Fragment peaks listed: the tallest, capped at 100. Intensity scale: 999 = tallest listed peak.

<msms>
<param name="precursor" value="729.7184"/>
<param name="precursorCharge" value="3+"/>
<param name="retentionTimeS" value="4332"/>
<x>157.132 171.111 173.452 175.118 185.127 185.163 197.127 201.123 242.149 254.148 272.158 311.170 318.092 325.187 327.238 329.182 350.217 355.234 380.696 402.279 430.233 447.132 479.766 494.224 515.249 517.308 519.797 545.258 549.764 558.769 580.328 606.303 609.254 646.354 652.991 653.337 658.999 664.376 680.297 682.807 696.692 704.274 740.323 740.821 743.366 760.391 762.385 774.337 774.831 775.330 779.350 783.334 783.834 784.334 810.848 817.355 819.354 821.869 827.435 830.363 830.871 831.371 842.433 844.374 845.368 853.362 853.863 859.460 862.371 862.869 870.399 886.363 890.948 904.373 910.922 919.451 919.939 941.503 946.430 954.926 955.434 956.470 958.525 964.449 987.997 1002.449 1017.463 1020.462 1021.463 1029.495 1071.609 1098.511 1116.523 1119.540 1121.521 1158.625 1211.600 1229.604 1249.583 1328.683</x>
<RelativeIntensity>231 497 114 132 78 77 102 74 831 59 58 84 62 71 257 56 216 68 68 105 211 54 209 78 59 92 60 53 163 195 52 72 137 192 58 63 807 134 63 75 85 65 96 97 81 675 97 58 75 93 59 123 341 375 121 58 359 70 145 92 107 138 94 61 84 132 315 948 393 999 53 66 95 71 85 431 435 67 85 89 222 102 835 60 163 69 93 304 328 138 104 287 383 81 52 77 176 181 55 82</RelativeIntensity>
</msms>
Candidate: VLHGGTVYSDSIVVNEDVKR
How sure: firm
Precursor mass error: +0.1 ppm; Cleavages seen: 15 of 19; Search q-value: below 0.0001; Order not fixed by the main ion series: G5-V7, S9-D10, V18-K19
Marked peaks:
175.118,y1
185.163,a2
350.217,b3
380.696,y6++
402.279,y3
430.233,y7++
479.766,y8++
515.249,b10++
517.308,y4
549.764,b11-H2O++
558.769,b11++
606.303,b12-H2O++
646.354,y5
658.999,y18+++
664.376,b7
696.692,y19+++
743.366,y6-NH3
760.391,y6
762.385,y13++
827.435,b8
842.433,y7-NH3
859.460,y7
890.948,y16++
919.451,y17++
941.503,y8-NH3
958.525,y8
987.997,y18++
1029.495,b10
1071.609,y9
1098.511,b11-H2O
1116.523,b11
1158.625,y10
1211.600,b12-H2O
1229.604,b12
1328.683,b13

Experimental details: Sample details: material: cell lysate; treatment: vehicle (DMSO); time: 4 h. Cleaved with trypsin. Spectra from Orbitrap Fusion.